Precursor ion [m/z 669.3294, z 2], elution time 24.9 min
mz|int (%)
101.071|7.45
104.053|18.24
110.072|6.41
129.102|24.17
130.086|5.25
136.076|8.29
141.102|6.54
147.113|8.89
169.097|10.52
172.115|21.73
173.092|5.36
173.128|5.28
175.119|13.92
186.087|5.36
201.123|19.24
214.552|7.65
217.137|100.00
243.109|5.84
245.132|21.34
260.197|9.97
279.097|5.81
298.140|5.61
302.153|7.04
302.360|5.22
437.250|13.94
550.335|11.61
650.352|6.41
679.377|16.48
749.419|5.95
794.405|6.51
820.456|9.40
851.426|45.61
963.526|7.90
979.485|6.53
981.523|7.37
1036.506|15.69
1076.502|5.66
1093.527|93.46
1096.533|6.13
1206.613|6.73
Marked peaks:
175.119 y1
437.250 y3
550.335 y4
679.377 y5
794.405 y6
851.426 y7
979.485 y8
1036.506 y9
1093.527 y10
1206.613 y11
245.132 b2
302.153 b3
1076.502 y10-NH3
217.137 a2
186.087 int. GQ
243.109 int. GGQ
101.071 Q immonium
104.053 M immonium
136.076 Y immonium
Potential peptides:
#1 MLGGQGDEIYVR | 0.99
Modified residues: none; Theoretical neutral mass: 1336.6445 Da; Bond coverage: 10 of 11; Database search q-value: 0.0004; Measured neutral mass: 1336.644 Da; Order not fixed by the main ion series: Y10-V11

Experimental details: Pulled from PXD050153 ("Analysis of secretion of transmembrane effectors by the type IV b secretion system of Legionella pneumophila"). Origin (species): Legionella pneumophila. The protease here was trypsin. Mass spectrometer Q Exactive, fragmentation HCD.